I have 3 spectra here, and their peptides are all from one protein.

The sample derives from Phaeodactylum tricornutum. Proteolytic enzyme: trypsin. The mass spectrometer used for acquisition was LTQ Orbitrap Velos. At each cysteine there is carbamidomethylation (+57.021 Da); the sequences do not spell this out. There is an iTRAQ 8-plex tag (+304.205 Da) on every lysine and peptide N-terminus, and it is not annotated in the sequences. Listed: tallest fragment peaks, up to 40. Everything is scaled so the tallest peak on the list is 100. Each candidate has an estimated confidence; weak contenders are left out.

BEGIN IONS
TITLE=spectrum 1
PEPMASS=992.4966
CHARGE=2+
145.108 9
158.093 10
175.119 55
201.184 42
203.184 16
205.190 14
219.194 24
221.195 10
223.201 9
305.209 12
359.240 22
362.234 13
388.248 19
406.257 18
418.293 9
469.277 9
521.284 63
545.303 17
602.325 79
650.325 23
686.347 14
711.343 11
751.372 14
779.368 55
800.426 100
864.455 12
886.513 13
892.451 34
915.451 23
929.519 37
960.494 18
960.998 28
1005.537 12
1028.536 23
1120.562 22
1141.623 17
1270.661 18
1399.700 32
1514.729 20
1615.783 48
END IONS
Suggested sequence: TDEEIIDATM(ox)GELAR (almost certain, 99%)
Interpreted peaks:
158.09: y1-NH3
175.12: y1
305.21: intact tag
359.24: y3
406.26: b1
521.28: b2
545.30: y5
650.33: b3
751.37: a4
779.37: b4
800.43: y8-CH4SO
864.46: a5
892.45: b5
915.45: y9-CH4SO
960.49: prec-CH4SO++
961.00: prec-CH4SO++ 13C
1005.54: b6
1028.54: y10-CH4SO
1120.56: b7
1270.66: y12-CH4SO
1399.70: y13-CH4SO
1514.73: y14-CH4SO

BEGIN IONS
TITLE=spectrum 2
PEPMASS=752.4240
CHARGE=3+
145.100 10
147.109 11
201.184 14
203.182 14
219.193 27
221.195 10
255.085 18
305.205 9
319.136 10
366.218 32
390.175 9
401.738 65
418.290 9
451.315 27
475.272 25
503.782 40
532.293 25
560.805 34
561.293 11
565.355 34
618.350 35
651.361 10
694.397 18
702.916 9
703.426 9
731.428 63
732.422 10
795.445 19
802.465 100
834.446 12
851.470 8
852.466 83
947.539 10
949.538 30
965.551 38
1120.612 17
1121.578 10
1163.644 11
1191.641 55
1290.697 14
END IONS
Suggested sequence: GQGAIAFGGGAVLGTENK (almost certain, 99%)
Interpreted peaks:
319.14: internal-FGGG
451.32: y1
565.36: y2
618.35: b4
694.40: y3
731.43: b5
795.45: y4
802.47: b6
834.45: y5-H2O
852.47: y5
947.54: y6-H2O
949.54: b7
965.55: y6
1120.61: b10
1163.64: a11
1191.64: b11
1290.70: b12

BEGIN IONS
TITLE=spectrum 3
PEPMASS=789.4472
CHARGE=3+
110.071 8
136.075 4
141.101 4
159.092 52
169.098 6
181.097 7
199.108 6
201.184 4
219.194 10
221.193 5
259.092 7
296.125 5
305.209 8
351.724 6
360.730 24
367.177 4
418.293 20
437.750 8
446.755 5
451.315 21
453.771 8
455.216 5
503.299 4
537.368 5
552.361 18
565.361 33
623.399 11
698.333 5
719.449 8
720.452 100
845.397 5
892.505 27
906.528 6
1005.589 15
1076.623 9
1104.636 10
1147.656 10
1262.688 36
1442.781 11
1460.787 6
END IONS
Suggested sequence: LFPTEIAADPTWPATK (almost certain, 99%)
Interpreted peaks:
141.10: internal-PA-CO
159.09: immonium W
169.10: internal-PA
181.10: internal-PT-H2O
199.11: internal-PT
305.21: intact tag
351.72: y4-H2O++
360.73: y4++
418.29: b1
451.32: y1
453.77: y5++
537.37: a2
552.36: y2
565.36: b2
623.40: y3
720.45: y4
892.51: b5
906.53: y5
1005.59: b6
1076.62: b7
1104.64: y7
1147.66: b8
1262.69: b9
1442.78: b11-H2O
1460.79: b11

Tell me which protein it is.
Amine oxidase (PTTT1_LOCUS12272, A0A8J9X259).

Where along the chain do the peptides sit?
TDEEIIDATMGELAR (453-467), LFPTEIAADPTWPATK (468-483), GQGAIAFGGGAVLGTENK (593-610).

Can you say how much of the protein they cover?
Out of 624 residues, 49; that is 8%.